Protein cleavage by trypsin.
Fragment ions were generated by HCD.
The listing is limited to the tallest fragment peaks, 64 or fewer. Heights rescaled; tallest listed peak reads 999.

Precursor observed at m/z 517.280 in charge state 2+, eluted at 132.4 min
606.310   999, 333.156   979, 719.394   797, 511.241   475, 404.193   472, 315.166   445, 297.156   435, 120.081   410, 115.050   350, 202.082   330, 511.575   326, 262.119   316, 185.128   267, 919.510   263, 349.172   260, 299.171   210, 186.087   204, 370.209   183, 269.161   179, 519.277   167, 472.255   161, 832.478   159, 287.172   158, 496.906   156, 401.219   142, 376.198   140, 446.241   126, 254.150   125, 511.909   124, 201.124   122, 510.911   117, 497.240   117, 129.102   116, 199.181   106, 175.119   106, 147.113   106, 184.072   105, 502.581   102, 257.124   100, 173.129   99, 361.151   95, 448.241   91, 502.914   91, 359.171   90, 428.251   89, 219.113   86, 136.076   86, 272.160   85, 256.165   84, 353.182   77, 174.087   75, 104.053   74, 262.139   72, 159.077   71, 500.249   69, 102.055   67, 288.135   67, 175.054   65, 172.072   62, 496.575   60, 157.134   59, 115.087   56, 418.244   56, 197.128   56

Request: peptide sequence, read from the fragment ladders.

The uncharged mass of the precursor at m/z 517.280 (2+) is 1032.545 Da.

y series, read from the C-terminus, beginning at water plus a proton (19.018):
y1 147.113: +128.095 = K
y2 262.139: +115.026 = D
y3 349.172: +87.033 = S
y4 448.241: +99.069 = V
y5 519.277: +71.036 = A
y6 606.310: +87.033 = S
y7 719.394: +113.084 = L/I
y8 832.478: +113.084 = L/I
y9 919.510: +87.032 = S
Remainder from the last y ion to MH+: 114.04 = tentatively N, or G + G

b series, N-terminal end first, starting from the mass of a proton (1.007):
b? 115.050: +114.043 = tentatively N, or G + G
b? 202.082: +87.032 = S
b? 315.166: +113.084 = L/I
b? 428.251: +113.085 = L/I

Together the steps give (114.043 Da)SLLSAVSDK, with each open stretch written as its mass. L = Leu or Ile.

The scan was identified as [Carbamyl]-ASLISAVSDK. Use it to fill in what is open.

114.043 = [Carbamyl]-A (calculated 114.043)
Calculated mass 1032.545 Da; observed 1032.545 Da.

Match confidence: high, 99%
Fragment assignments: y6 at 606.310, y7 at 719.394, b3 at 315.166, b3-H2O at 297.156, b1 at 115.050, b2 at 202.082, y9 at 919.510, y3 at 349.172, y5 at 519.277, y8 at 832.478, a3 at 287.172, int ISA-H2O at 254.150, y1-H2O at 129.102, y1 at 147.113, b2-H2O at 184.072, y4 at 448.241, b4 at 428.251, int ISA at 272.160, a2 at 174.087, y2 at 262.139